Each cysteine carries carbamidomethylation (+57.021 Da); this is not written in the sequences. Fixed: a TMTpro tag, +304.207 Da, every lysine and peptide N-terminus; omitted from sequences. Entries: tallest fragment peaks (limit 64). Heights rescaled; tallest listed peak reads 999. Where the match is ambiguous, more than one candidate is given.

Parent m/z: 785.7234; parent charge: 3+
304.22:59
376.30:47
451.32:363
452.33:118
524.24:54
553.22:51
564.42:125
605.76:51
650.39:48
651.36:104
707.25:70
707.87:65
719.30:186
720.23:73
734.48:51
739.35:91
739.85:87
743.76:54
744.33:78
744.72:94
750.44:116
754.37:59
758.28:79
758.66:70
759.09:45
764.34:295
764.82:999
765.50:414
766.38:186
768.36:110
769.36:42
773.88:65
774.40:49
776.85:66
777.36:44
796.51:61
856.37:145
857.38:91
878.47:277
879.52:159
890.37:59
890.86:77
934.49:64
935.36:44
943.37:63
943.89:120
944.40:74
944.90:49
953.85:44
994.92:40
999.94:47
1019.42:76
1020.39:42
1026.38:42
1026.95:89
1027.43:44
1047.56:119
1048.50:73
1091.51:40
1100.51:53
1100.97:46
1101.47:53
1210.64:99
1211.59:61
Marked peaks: 304.22 -> y2, 553.22 -> b2, 650.39 -> b3, 719.30 -> y6, 720.23 -> y6 M+1, 739.35 -> y12++, 750.44 -> b10++, 765.50 -> b4, 766.38 -> b4 M+1, 856.37 -> y7, 857.38 -> y7 M+1, 878.47 -> b5, 879.52 -> b5 M+1, 943.89 -> y16-NH3++ or y16-H2O++, 1019.42 -> y8, 1020.39 -> y8 M+1, 1026.95 -> b15++
Candidates, best first:
  FTPDIPTM(+15.99)LYHGTQEER | high
Elemental formula: C98[13C]7H160N24[15N]2O33S
Intensity explained: 33%
Source protein: Lymphoid-specific helicase (HELLS, Q9NRZ9)
Protein's organism: Homo sapiens

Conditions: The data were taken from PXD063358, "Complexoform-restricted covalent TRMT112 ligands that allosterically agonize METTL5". The sample was obtained from Homo sapiens. Conditions of this sample: strain: Ramos; material: cells; extract: streptavidin enrichment of probe-labelled proteins (protein-directed ABPP); method: TMT multiplex, MS3, Orbitrap; multiplexed conditions: DMSO or competitors FWG-1A, FWG-1B, FWG-2A, FWG-2B (50 µM, 3 h) followed by alkyne probes FWG-3A, FWG-3B, FWG-4A, FWG-4B (10 µM, 1 h); fraction: 07. The digestion used trypsin. Fragmentation: CID. Fragments were measured at unit resolution, so match them within 0.5 m/z.